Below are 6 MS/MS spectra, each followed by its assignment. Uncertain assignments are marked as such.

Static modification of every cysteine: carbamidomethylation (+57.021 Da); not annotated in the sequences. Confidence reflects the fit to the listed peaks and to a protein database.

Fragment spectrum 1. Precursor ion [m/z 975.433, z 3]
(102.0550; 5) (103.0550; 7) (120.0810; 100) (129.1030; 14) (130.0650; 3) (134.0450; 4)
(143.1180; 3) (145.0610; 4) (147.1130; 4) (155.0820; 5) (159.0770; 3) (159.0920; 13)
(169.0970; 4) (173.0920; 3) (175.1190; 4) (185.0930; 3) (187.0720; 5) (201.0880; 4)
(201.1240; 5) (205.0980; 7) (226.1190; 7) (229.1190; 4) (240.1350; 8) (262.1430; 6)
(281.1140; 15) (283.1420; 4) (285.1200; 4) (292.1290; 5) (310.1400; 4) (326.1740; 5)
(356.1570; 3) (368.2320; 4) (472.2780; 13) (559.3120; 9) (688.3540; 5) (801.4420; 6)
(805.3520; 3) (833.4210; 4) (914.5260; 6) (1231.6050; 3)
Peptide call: FSGTDLEYS(ph)DDELGEDGVLLESPLDK via the M+1 peak (speculative); else FSGTDLEY(ph)SDDELGEDGVLLESPLDK via the M+1 peak (speculative); else FSGT(ph)DLEYSDDELGEDGVLLESPLDK via the M+1 peak (speculative); else FS(ph)GTDLEYSDDELGEDGVLLESPLDK via the M+1 peak (speculative)
Source protein: Nonsense-mediated mRNA decay protein (NCU01939, Q7SDN4)
What each peak is (best match): 102.0550 (imm(E)), 120.0810 (imm(F)), 129.1030 (y1-H2O), 145.0610 (internal SG), 147.1130 (y1), 159.0770 (internal GT), 185.0930 (internal SP), 187.0720 (internal GE), 201.1240 (internal DL-CO), 229.1190 (internal DL), 262.1430 (y2), 292.1290 (b3), 326.1740 (internal PLD), 472.2780 (y4), 559.3120 (y5), 688.3540 (y6), 801.4420 (y7), 914.5260 (y8)

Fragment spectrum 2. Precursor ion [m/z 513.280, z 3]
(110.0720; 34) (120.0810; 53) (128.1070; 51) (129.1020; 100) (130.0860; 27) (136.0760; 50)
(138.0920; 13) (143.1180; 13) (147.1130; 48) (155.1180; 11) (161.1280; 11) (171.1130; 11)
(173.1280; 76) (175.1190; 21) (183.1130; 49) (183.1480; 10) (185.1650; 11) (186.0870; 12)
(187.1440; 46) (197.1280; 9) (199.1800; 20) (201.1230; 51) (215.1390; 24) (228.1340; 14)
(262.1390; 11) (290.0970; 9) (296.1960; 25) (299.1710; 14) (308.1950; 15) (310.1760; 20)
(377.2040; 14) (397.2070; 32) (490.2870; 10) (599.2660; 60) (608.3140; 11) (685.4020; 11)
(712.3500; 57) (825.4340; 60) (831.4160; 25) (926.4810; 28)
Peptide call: KVASEKDFLSAVDK via the M+1 peak (tentative)
What each peak is: 120.0810 (imm(F)), 129.1020 (y1-H2O), 130.0860 (y1-NH3), 147.1130 (y1), 262.1390 (y2)

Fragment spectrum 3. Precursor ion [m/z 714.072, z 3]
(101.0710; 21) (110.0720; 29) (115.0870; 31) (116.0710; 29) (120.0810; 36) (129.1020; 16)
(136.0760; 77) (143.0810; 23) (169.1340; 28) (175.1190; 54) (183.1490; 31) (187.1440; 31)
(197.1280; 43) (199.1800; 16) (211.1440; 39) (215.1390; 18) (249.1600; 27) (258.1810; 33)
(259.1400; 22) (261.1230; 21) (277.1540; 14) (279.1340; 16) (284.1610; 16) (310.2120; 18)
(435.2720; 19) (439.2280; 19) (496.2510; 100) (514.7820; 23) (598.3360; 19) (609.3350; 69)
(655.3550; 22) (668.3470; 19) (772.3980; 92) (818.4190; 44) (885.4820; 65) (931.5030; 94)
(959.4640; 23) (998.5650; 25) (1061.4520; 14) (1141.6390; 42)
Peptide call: VVVHYGYLPLILYLGYTR via the M+1 peak (firm)
PTMs: none | Chemical formula: C106H159N23O24 | Bond coverage: 13 of 17 | Source protein: TOM7 (tom7, V5ILY4)
What each peak is: 110.0720 (imm(H)), 136.0760 (imm(Y)), 175.1190 (y1), 183.1490 (internal LP-CO), 211.1440 (internal LP), 249.1600 (internal YL-CO), 259.1400 (y2-NH3), 277.1540 (internal YL), 435.2720 (b4), 439.2280 (y3), 496.2510 (y4), 514.7820 (b9++), 598.3360 (b5), 609.3350 (y5), 655.3550 (b6), 772.3980 (y6), 818.4190 (b7), 885.4820 (y7), 931.5030 (b8), 998.5650 (y8), 1141.6390 (b10)

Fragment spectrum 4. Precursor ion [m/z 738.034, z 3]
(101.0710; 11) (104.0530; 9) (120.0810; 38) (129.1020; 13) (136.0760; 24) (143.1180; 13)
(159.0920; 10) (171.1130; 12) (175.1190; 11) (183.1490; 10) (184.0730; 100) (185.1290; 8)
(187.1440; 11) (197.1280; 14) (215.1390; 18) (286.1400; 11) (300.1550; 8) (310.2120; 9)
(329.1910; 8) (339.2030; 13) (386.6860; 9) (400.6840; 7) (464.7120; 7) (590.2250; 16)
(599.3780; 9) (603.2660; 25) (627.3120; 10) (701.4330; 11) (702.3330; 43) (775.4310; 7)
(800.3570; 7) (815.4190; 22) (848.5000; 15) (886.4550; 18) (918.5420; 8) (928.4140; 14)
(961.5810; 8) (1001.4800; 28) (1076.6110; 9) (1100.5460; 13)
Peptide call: MTDQNPIQIAVDAIVNCGPR (firm)
PTMs: only the fixed ones | Chemical formula: C92H154N28O31S2 | Bond coverage: 11 of 19 | Source protein: Small ribosomal subunit protein uS7 (rps-5, Q7RVI1)
What each peak is: 101.0710 (imm(Q)), 104.0530 (imm(M)), 175.1190 (y1), 286.1400 (internal AVD), 300.1550 (internal DAI), 329.1910 (y3), 339.2030 (internal PIQ), 590.2250 (b5), 603.2660 (y5), 702.3330 (y6), 800.3570 (b7), 815.4190 (y7), 886.4550 (y8), 928.4140 (b8), 1001.4800 (y9), 1100.5460 (y10)

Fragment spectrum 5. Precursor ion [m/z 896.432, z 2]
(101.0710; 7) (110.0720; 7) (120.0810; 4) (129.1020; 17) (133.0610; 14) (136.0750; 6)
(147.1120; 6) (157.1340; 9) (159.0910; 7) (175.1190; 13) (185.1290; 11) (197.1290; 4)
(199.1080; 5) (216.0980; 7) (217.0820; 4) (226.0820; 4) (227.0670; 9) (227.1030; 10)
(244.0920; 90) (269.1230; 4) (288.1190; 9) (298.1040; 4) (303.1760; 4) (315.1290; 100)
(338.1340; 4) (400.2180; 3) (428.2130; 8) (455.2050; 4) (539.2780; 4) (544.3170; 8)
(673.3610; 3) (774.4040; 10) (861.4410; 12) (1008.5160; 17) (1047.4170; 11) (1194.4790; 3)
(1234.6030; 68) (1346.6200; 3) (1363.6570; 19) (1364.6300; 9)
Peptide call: DQAIEPEFSTEQLQR via the M+1 peak (firm)
PTMs: none | Chemical formula: C76H119N21O29 | Bond coverage: 11 of 14 | Source protein: DNA replication licensing factor MCM6 (NCU05194, Q7S9D8)
What each peak is: 101.0710 (imm(Q)), 120.0810 (imm(F)), 157.1340 (internal AI-CO), 175.1190 (y1), 185.1290 (internal AI), 199.1080 (internal EP-CO), 216.0980 (a2), 226.0820 (b2-H2O), 227.0670 (b2-NH3), 227.1030 (internal EP), 244.0920 (b2), 298.1040 (b3-NH3), 303.1760 (y2), 315.1290 (b3), 400.2180 (a4), 428.2130 (b4), 544.3170 (y4), 673.3610 (y5), 774.4040 (y6), 861.4410 (y7), 1008.5160 (y8), 1234.6030 (y10), 1346.6200 (y11-NH3), 1363.6570 (y11)

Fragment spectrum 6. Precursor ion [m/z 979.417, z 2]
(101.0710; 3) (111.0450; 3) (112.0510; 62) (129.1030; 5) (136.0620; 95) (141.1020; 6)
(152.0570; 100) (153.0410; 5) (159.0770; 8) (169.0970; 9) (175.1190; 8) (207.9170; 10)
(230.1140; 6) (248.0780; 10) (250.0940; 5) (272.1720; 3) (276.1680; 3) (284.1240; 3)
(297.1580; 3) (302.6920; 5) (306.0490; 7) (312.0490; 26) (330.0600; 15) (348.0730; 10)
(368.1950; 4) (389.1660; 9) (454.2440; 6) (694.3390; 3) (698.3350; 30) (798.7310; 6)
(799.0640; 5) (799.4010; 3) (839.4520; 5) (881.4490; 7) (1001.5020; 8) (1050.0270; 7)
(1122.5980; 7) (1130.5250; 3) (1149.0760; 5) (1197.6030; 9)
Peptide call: SAAEDGAQQGTQNET(ph)LTR via the M+1 peak (tentative); else SAAEDGAQQGT(ph)QNETLTR via the M+1 peak (speculative); else SAAEDGAQQGTQNETLT(ph)R via the M+1 peak (speculative)
What each peak is (best match): 101.0710 (imm(Q)), 159.0770 (b2), 175.1190 (y1), 230.1140 (b3), 276.1680 (y2), 1001.5020 (y9-H3PO4)

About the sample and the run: Taxonomy: Neurospora crassa. The study asks how Neurospora crassa changes protein phosphorylation in the first minutes after sensing plant cell wall-related sugars. Sucrose-grown wild-type mycelium was starved briefly, then shifted for 2 min to D-galacturonic acid plus L-rhamnose, D-glucose, D-xylose, cellobiose or glucomannodextrins, or kept for 1 h without carbon, with 4 biological replicates. Global proteome and IMAC-enriched phosphoproteome were measured label-free. Digestion: trypsin. Data acquired on Q Exactive.